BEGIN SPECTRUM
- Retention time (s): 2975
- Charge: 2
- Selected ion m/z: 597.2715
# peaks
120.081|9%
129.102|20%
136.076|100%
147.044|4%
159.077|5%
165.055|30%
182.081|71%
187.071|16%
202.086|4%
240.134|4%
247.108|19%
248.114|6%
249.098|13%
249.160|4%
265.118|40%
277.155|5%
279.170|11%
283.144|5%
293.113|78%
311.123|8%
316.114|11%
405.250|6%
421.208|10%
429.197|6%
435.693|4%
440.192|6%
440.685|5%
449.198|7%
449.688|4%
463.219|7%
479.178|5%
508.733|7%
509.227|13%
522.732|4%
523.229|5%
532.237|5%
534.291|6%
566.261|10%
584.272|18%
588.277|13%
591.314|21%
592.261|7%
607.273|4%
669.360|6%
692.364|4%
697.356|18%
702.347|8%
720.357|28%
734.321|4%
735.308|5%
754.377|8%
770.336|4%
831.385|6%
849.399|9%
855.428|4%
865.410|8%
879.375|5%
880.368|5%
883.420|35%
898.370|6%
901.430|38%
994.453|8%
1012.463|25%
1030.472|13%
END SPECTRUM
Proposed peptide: YEKYLGEEY (99%)
Modified residues: none
Explained intensity: 65%
Cleavages seen: 8 of 8
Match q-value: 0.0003
Species: Homo sapiens
Interpreted peaks: 136.076 = imm(Y), 159.077 = internal GE-CO, 182.081 = y1, 187.071 = internal GE, 249.160 = internal YL-CO, 265.118 = a2, 277.155 = internal YL, 293.113 = b2, 311.123 = y2, 316.114 = internal GEE, 405.250 = internal KYL, 421.208 = b3, 429.197 = internal LGEE, 463.219 = internal YLGE, 479.178 = y4-H2O, 534.291 = internal EKYL, 566.261 = b4-H2O, 584.272 = b4, 592.261 = y5-H2O, 669.360 = a5, 697.356 = b5, 754.377 = b6, 855.428 = a7, 865.410 = b7-H2O, 883.420 = b7, 901.430 = y7, 994.453 = b8-H2O, 1012.463 = b8, 1030.472 = y8

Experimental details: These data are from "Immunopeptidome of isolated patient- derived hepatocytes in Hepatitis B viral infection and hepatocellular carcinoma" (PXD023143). The sample originates from Homo sapiens. Sample conditions: extract: HLA-I bound peptides (immunoprecipitation). No protease was used to prepare these peptides. Fragmentation was carried out by HCD, with Orbitrap Fusion Lumos as the instrument.